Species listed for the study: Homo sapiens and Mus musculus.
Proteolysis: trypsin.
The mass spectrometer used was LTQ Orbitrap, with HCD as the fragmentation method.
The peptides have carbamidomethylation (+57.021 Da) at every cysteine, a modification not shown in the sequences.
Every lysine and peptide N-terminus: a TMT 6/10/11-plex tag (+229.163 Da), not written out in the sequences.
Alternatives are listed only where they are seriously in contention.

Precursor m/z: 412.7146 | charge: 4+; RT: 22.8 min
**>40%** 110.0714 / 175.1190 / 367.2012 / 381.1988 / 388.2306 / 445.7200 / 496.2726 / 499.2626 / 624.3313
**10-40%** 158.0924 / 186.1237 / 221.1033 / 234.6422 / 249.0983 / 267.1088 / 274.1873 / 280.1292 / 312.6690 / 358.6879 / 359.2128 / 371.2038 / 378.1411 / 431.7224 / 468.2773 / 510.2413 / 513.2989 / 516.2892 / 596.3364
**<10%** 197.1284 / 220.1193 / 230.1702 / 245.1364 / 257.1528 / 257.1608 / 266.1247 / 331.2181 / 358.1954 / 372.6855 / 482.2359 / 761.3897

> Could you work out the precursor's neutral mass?
Mass (neutral) 1646.829 Da, computed as (m/z − 1.00728) × 4.

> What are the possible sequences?
EHQHEEIQNVR
Match confidence: 99%

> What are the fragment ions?
- 110.0714: imm(H)
- 158.0924: y1-NH3
- 175.1190: y1
- 230.1702: whole tag
- 249.0983: int. HE-H2O
- 257.1608: y2-NH3
- 266.1247: int. HQ
- 267.1088: int. HE
- 274.1873: y2
- 312.6690: b3^2
- 331.2181: a1
- 359.2128: b1
- 371.2038: y3-NH3
- 372.6855: b4-NH3^2
- 381.1988: b4^2
- 388.2306: y3
- 445.7200: b5^2
- 468.2773: a2
- 496.2726: b2
- 499.2626: y4-NH3
- 510.2413: b6^2
- 516.2892: y4
- 596.3364: a3
- 624.3313: b3
- 761.3897: b4

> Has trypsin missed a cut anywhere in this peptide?
It has none.